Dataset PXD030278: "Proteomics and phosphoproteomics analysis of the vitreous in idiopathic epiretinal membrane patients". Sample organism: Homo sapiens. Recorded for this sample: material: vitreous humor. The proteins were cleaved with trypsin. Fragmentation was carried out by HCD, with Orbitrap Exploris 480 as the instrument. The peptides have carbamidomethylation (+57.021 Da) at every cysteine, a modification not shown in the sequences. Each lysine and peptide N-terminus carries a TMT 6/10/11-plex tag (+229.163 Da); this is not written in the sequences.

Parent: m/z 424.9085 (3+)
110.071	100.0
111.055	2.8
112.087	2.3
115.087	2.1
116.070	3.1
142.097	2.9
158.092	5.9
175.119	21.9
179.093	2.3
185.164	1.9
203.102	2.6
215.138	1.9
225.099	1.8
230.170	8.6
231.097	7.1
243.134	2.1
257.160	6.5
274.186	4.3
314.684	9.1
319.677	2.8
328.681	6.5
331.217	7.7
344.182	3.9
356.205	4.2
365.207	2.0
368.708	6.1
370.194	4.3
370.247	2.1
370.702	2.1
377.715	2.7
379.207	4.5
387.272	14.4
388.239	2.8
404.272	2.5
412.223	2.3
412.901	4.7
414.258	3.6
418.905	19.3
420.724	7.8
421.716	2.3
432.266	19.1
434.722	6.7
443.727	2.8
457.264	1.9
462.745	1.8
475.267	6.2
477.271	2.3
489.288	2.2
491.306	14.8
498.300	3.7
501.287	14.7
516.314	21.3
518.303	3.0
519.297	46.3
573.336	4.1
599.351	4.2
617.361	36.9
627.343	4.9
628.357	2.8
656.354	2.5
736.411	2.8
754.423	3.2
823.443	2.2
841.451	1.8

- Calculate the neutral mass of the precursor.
  Computed: 1271.704 Da. Method: (m/z − 1.00728) × 3.

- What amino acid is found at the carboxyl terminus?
  The residue is arginine (R).

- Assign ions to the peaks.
  y1 = 175.119, y2 = 274.186, y3 = 387.272, y4 = 516.314, y5 = 617.361, y6 = 754.423, y6++ = 377.715, y7 = 841.451, b1 = 331.217, b2 = 432.266, b3 = 519.297, b4 = 656.354, b4++ = 328.681, b5++ = 379.207, b6++ = 443.727, y1-NH3 = 158.092, y2-NH3 = 257.160, y3-NH3 = 370.247, y4-H2O = 498.300, y5-H2O = 599.351, y6-H2O = 736.411, y6-H2O++ = 368.708, y7-H2O = 823.443, y7-H2O++ = 412.223, y8-H2O++ = 462.745, b2-H2O = 414.258, b3-H2O = 501.287, b4-H2O++ = 319.677, b6-H2O++ = 434.722, a2 = 404.272, a3 = 491.306, a4 = 628.357, parent-H2O+++ = 418.905, int. TE-CO = 203.102, int. EL-CO = 215.138, int. SH = 225.099, int. TE = 231.097, int. EL = 243.134, int. TEL = 344.182, immonium H = 110.071, immonium R-NH3 = 112.087, whole tag = 230.170

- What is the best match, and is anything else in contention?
  TTSHTELVR
ID confidence: high, 99%

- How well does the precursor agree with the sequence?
  Theoretical m/z = 424.9085, thus error = 0.0 ppm.

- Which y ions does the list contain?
  y1, y2, y3, y4, y5, y6 and y7.

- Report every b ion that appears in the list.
  b1, b2, b3, b4, b5 and b6.